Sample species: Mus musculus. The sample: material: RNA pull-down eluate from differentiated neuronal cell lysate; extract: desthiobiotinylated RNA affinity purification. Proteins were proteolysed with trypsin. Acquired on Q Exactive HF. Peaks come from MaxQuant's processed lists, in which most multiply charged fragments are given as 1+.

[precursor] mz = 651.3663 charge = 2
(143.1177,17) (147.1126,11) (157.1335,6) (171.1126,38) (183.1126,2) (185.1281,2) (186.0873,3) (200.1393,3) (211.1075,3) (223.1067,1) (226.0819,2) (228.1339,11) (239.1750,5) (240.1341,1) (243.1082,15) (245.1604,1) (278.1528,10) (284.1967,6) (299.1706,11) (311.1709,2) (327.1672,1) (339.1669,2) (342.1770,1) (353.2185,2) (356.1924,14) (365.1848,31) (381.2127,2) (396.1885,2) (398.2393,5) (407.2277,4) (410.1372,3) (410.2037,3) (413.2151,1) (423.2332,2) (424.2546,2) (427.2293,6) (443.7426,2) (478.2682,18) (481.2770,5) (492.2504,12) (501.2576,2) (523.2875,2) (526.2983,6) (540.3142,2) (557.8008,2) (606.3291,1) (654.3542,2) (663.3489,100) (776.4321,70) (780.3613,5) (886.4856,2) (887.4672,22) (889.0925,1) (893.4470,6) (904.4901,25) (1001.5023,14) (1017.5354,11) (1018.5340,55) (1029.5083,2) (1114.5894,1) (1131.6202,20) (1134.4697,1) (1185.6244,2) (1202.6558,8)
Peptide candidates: {"VALNQIGQISMK": "99%"}
Modified residues: none
Monoisotopic mass: 1300.7173 Da
Precursor mass error: +0.6 ppm
Share of listed intensity explained: 86%
Backbone bonds with an ion: 11 of 11
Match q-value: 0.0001
Protein match: Ribosome-recycling factor, mitochondrial (Mrrf, Q9D6S7)
Location: 128-139
Taxon: Mus musculus
Residues the ladder does not order: none
Ions assigned: 663.35 [y(6)] | 776.43 [y(7)] | 1018.53 [y(9)] | 171.11 [b(2)] | 365.18 [y(3)] | 904.49 [y(8)] | 887.47 [y(8)-NH3] | 1131.62 [y(10)] | 478.27 [y(4)] | 143.12 [a(2)] | 243.11 [internal NQ] | 1001.50 [y(9)-NH3] | 356.19 [internal LNQ] | 299.17 [internal ALN] | 147.11 [y(1)] | 228.13 [internal LN] | 278.15 [y(2)] | 1202.66 [y(11)] | 284.20 [b(3)] | 526.30 [b(5)] | 157.13 [internal AL-CO] | 427.23 [internal ALNQ] | 398.24 [b(4)] | 186.09 [internal GQ] | 200.14 [internal LN-CO] | 185.13 [internal AL] | 381.21 [b(4)-NH3] | 501.26 [y(9)-NH3²⁺] | 1185.62 [y(11)-NH3] | 886.49 [y(8)-H2O] | 443.74 [y(8)-H2O²⁺] | 557.80 [y(10)-NH3²⁺] | 413.22 [internal NQIG] | 1114.59 [y(10)-NH3] | 606.33 [y(5)]